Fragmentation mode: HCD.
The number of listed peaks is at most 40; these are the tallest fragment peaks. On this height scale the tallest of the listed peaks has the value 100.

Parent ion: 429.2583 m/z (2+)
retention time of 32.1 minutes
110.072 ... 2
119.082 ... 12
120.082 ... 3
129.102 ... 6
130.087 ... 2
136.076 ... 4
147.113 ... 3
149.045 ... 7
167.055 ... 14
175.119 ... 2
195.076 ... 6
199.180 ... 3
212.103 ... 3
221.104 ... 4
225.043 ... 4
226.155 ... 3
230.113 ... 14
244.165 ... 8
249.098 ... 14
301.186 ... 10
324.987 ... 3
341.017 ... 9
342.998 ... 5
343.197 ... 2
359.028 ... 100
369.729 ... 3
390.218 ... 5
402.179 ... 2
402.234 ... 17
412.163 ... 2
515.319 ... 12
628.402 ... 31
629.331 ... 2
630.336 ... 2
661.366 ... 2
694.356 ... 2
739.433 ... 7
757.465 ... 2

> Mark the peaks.
| m/z | ion |
|---|---|
| 147.113 | y_1 +K |
| 244.165 | y_2 +P |
| 301.186 | y_3 +G |
| 402.234 | y_4 +T |
| 515.319 | y_5 +I |
| 628.402 | y_6 +L |
| 230.113 | b_2 +TQ |
| 343.197 | b_3 +L |
| 129.102 | y_1-H2O |
| 130.087 | y_1-NH3 |
| 226.155 | y_2-H2O |
| 739.433 | y_7-NH3 |
| 369.729 | y_7-H2O^2 |
| 212.103 | b_2-H2O |

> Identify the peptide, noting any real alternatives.
TQLITGPK
Estimated probability: 99%

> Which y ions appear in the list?
y1, y2, y3, y4, y5 and y6.